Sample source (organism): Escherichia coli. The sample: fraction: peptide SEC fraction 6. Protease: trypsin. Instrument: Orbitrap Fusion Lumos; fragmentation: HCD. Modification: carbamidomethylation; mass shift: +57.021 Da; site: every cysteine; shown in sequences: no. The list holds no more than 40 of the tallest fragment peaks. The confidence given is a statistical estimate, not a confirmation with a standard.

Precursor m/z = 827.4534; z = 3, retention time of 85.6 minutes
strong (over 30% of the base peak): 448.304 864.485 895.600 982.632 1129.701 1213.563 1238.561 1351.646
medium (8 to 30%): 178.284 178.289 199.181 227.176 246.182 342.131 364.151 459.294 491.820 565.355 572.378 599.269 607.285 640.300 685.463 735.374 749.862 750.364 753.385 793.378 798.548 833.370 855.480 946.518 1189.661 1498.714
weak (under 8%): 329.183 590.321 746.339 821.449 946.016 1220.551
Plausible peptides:
#1 LISEFYPEDSGLFSPLLLNVVK: high
Formula: C118H182N24O34
Bonds covered: 12 of 21
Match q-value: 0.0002
Protein match: Mannose-6-phosphate isomerase (manA, P00946)
Organism: Escherichia coli
Precursor neutral mass: 2479.338 Da
Order not shown by the fragments: S3-F5, P7-G11, N19-V20, V21-K22
Explained peaks: 895.600 y8, 982.632 y9, 1129.701 y10, 448.304 y8²⁺, 1238.561 b11, 864.485 y16²⁺, 1351.646 b12, 753.385 b6, 491.820 y9²⁺, 199.181 a2, 685.463 y6, 572.378 y5, 459.294 y4, 227.176 b2, 798.548 y7, 599.269 int(PEDSGL), 855.480 y16-H2O²⁺, 946.518 y17²⁺ iso1, 364.151 int(SEF), 735.374 b6-H2O, 246.182 y2, 565.355 y10²⁺, 342.131 int(PED), 1498.714 b13, 946.016 y17²⁺, 590.321 b5, 821.449 prec-H2O³⁺, 1220.551 b11-H2O